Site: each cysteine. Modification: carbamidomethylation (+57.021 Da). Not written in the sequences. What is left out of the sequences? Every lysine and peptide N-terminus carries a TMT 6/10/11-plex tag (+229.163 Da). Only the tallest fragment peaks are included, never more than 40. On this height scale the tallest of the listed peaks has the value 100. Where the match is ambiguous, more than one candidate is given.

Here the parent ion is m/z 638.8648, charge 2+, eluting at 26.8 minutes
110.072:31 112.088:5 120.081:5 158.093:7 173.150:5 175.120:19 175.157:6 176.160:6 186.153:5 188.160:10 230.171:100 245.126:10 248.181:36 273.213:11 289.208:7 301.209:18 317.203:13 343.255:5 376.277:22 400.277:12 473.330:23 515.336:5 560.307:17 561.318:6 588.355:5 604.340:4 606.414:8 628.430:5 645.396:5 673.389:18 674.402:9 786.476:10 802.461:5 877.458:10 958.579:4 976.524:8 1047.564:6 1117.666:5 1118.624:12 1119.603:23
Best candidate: AVCLLTGASR, probability 99%
Modifications: only the fixed ones; Chemical formula: C51[13C]4H98N15[15N]O16S; Bond coverage: 6 of 9; Protein match: Sepiapterin reductase (SPR, P35270); Protein positions: 8-17; Precursor neutral mass: 1275.715 Da; Residues whose order the peaks leave open: T6-S9
Fragment matches:
mz,ion
230.17,cleaved tag
175.12,y1
673.39,b4
301.21,b1
560.31,b3
400.28,b2
273.21,a1
245.13,y2-NH3
786.48,b5
877.46,y8
976.52,y9
158.09,y1-NH3
112.09,imm(R-NH3)
645.40,a4
604.34,y6

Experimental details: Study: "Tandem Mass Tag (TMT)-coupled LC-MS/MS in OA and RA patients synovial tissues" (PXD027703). The biological material was derived from Homo sapiens. Conditions of this sample: run type: fraction series; material: synovial tissue; mixed groups: rheumatoid arthritis pools and osteoarthritis pools; extract: high pH reversed-phase peptide fraction. Peptides were produced with trypsin as the protease. MS instrument: Q Exactive | fragmentation: HCD.